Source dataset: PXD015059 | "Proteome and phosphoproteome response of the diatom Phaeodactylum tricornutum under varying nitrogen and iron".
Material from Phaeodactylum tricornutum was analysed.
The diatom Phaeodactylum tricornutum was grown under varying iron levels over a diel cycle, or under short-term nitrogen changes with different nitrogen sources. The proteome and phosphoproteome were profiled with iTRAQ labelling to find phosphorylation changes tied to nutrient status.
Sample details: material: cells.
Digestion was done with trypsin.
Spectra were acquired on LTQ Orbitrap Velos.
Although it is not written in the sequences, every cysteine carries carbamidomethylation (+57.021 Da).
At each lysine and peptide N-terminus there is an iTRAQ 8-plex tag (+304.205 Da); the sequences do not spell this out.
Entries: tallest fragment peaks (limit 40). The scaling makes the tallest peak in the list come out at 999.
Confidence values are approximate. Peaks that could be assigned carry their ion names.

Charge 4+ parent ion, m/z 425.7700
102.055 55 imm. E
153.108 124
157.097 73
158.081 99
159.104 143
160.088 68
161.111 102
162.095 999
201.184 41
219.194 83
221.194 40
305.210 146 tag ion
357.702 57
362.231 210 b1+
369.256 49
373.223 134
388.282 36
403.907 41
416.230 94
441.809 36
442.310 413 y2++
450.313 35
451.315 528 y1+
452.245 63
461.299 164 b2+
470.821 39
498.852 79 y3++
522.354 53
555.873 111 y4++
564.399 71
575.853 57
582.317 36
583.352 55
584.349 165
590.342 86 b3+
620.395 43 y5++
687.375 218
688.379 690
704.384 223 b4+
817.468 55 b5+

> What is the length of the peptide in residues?
Its length is 7 residues.

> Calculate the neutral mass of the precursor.
From (m/z − 1.00728) × 4 we get 1699.051 Da.

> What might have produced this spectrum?
GVENLKK
Probability correct: 0.90
Other candidates: none found

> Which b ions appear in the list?
b1, b2, b3, b4 and b5.

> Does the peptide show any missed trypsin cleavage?
missed=1; after K6.

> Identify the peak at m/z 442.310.
mz=442.310; ion=y2++; description=the last 2 residues (KK), charge 2+